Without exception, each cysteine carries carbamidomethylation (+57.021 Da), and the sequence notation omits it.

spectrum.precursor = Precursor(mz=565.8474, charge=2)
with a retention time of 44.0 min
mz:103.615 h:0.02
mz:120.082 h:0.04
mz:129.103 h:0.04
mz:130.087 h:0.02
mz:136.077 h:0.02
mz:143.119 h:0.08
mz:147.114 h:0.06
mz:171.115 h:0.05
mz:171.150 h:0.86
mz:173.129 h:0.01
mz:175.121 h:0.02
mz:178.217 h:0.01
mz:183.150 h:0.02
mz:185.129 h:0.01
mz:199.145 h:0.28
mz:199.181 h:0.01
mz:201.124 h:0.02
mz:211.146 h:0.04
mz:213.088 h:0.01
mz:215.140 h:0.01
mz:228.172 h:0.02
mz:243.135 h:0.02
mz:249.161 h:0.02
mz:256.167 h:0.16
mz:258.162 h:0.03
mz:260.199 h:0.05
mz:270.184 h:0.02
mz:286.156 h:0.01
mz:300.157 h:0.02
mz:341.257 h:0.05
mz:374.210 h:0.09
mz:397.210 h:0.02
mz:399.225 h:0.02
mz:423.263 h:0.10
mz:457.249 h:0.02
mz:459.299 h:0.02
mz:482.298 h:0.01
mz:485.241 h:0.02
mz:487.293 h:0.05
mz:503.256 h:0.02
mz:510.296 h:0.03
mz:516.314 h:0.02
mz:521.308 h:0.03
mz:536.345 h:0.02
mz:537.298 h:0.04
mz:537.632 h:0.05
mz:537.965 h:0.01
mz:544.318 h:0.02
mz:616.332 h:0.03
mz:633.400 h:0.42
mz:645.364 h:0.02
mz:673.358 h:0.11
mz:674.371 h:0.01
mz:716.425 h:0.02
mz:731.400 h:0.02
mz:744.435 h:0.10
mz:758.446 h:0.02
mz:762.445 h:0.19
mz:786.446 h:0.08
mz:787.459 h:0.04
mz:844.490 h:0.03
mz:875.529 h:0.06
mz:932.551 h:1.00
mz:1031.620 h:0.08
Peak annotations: {"147.114": "y1", "260.199": "y2", "423.263": "y3", "536.345": "y4", "633.400": "y5", "762.445": "y6", "875.529": "y7", "932.551": "y8", "1031.620": "y9", "516.314": "y9²⁺", "199.145": "b2", "256.167": "b3", "129.103": "y1-H2O", "130.087": "y1-NH3", "744.435": "y6-H2O", "171.150": "a2", "228.172": "a3", "143.119": "GI-CO internal", "171.115": "GI internal", "183.150": "PL-CO internal", "211.146": "PL internal", "215.140": "IE-CO internal", "243.135": "IE internal", "270.184": "VGI internal", "300.157": "GIE internal", "374.210": "PLY internal", "397.210": "GIEP internal", "399.225": "VGIE internal", "487.293": "PLYI internal", "503.256": "EPLY internal", "136.077": "imm Y"}
Match: VVGIEPLYIK
How sure: 99%
Modifications: none
Mass error: +4.9 ppm
Share of listed intensity explained: 81%
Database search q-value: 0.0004
Measured neutral mass: 1129.680 Da
Cleavage: one end was not made by the enzyme
Order taken from the database: none

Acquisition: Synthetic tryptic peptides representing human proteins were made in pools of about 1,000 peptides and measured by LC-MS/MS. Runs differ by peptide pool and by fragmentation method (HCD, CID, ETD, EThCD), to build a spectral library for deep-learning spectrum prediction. Experimental condition: run type: standard; material: synthetic tryptic peptide pool. The spectra come from Orbitrap Fusion ETD, and fragmentation was by HCD. No biological sample was used; the peptides were synthesised.